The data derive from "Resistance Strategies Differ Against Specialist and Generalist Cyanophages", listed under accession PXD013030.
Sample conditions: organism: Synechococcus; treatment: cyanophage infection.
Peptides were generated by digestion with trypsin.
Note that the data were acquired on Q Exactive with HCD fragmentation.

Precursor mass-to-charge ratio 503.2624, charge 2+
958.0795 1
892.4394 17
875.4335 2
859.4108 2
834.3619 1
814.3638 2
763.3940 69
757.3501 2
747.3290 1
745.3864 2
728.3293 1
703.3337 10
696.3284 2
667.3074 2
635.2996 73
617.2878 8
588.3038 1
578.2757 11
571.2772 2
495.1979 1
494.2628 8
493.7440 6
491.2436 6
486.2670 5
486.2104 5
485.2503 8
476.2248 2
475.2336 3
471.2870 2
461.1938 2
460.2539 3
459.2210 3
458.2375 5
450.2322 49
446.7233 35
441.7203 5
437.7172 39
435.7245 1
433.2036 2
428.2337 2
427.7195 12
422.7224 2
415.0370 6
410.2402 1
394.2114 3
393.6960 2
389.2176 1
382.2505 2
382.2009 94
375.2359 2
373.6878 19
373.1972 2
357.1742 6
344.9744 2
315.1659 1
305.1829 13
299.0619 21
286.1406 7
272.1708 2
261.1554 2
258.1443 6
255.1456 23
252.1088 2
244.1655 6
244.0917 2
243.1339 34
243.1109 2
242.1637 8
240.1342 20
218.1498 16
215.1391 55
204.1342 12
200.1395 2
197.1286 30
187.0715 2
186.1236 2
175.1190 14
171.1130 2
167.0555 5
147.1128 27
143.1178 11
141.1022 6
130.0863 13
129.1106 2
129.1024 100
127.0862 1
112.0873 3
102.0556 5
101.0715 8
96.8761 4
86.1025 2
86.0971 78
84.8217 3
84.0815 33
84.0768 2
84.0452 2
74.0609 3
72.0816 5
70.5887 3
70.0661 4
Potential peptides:
#1 IEKGSGESAK (prob. 90%)
Monoisotopic mass: 1004.5138 Da; Mass error: -3.6 ppm; Share of listed intensity explained: 67%; Neutral mass: 1004.510 Da; Residues the ladder does not order: G6-E7
Fragment assignments: 147.1128 y1 | 218.1498 y2 | 305.1829 y3 | 491.2436 y5 | 578.2757 y6 | 635.2996 y7 | 763.3940 y8 | 382.2009 y8^2+ | 892.4394 y9 | 446.7233 y9^2+ | 243.1339 b2 | 258.1443 b5^2+ | 859.4108 b9 | 129.1024 y1-H2O | 130.0863 y1-NH3 | 200.1395 y2-H2O | 617.2878 y7-H2O | 745.3864 y8-H2O | 373.1972 y8-H2O^2+ | 373.6878 y8-NH3^2+ | 437.7172 y9-H2O^2+ | 410.2402 b4-H2O | 215.1391 a2 | 494.2628 precursor-H2O^2+ | 186.1236 int(KG) | 187.0715 int(GE) | 315.1659 int(EKG) | 84.0452 immonium E-H2O | 84.0815 immonium K-NH3 | 86.0971 immonium L/I | 102.0556 immonium E